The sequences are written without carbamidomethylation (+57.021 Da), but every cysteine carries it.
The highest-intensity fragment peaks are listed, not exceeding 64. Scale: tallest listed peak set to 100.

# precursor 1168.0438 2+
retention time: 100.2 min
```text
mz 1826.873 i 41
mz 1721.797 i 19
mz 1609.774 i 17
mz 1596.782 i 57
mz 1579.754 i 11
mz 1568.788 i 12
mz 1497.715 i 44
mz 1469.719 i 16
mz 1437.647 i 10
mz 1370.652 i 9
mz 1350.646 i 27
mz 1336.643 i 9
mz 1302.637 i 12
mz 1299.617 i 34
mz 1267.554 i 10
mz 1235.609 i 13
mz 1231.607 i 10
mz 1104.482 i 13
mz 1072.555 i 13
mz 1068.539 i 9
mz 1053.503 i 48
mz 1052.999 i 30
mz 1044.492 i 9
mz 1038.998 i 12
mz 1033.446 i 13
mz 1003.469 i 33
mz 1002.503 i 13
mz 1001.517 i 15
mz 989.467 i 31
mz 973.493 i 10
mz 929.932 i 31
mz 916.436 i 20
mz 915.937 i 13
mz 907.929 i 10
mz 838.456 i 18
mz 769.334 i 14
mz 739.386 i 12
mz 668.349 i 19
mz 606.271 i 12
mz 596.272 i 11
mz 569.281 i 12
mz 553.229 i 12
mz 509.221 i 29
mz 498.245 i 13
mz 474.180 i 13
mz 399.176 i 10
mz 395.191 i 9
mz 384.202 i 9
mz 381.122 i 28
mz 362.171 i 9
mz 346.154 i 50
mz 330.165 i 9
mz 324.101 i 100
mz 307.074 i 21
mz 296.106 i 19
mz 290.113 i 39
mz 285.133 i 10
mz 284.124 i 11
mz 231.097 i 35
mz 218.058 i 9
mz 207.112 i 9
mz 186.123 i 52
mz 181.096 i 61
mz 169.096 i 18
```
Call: YCGKPYTYAYGLGLNHFVPD, 99%
Calculated monoisotopic mass: 2334.0779 Da | Mass error: -2.1 ppm | Share of listed intensity explained: 47% | Cleavages seen: 13 of 19 | Protein: Retinoid isomerohydrolase (RPE65, Q16518) | Taxon: Homo sapiens | Precursor neutral mass: 2334.073 Da | Cleavage: one end was not made by the enzyme
Ions assigned: y2 at 231.097; a2 at 296.106; b2 at 324.101; y3 at 330.165; CGK internal at 346.154; PYT internal at 362.171; b3 at 381.122; HFV internal at 384.202; NHF internal at 399.176; NHFV internal at 498.245; b4 at 509.221; PYTYA internal at 596.272; b5 at 606.271; b6 at 769.334; b16²⁺ at 929.932; b17²⁺ at 1003.469; b8 at 1033.446; b18-NH3²⁺ at 1044.492; b18²⁺ at 1052.999; b18²⁺ iso1 at 1053.503; y10 at 1068.539; b9 at 1104.482; y11 at 1231.607; b10 at 1267.554; y12 at 1302.637; b12 at 1437.647; b15 at 1721.797; y16 at 1826.873

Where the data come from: Sample organism: Homo sapiens. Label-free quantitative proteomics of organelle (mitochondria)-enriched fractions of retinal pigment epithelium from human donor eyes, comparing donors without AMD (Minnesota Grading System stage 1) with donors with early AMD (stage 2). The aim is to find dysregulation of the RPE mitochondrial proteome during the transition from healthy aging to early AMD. The sample: material: retinal pigment epithelium, organelle-enriched fraction; clinical group: no AMD (Minnesota Grading System stage 1). enzyme=trypsin. Analysis was carried out on Orbitrap Fusion Lumos.